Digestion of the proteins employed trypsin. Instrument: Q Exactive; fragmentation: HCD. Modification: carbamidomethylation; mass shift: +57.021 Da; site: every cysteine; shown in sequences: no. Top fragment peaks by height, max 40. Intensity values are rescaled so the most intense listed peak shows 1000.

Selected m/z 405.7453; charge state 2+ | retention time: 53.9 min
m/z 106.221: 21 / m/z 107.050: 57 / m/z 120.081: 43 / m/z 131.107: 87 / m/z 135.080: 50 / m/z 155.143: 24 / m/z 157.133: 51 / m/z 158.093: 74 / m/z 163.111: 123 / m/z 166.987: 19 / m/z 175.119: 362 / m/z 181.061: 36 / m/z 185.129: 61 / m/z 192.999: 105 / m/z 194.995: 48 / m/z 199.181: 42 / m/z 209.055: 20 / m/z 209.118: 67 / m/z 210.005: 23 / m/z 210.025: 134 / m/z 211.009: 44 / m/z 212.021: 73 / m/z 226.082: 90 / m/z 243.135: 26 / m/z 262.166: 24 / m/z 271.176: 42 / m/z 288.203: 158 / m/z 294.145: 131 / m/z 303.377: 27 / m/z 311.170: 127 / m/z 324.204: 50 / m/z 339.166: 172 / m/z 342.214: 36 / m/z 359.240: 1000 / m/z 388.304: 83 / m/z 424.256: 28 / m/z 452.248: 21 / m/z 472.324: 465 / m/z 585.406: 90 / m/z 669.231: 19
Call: [-17.0265]-QNLIALR (99%)
Elemental formula: C36H63N11O10
Calculated monoisotopic mass: 809.4759 Da
Residues whose order the peaks leave open: Q1-N2
What each peak is:
157.13: internal IA-CO
158.09: y1-NH3
175.12: y1
185.13: internal IA
209.06: b2-NH3
226.08: b2
271.18: y2-NH3
288.20: y2
311.17: a3
339.17: b3
342.21: y3-NH3
359.24: y3
424.26: a4
452.25: b4
472.32: y4
585.41: y5